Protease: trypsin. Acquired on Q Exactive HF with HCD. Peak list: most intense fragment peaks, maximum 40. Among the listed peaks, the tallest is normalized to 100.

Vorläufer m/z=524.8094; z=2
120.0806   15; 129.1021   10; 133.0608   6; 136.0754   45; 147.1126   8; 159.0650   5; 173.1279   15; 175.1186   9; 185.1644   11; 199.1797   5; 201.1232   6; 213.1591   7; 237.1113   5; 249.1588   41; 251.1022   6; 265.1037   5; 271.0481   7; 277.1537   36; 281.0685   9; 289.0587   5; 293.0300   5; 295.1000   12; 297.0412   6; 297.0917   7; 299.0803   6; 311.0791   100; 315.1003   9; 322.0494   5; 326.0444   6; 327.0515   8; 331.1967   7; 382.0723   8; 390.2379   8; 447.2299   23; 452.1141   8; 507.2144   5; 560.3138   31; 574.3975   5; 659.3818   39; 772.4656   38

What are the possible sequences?
YLIVLGSQR
Posterior probability: 0.99
Could also be: none found

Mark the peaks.
136.0754 immonium Y, 249.1588 a2+, 659.3818 y6+, 772.4656 y7+, 277.1537 b2+, 560.3138 y5+, 447.2299 y4+, 185.1644 internal IV-CO, 175.1186 y1+, 390.2379 b3+, 213.1591 internal IV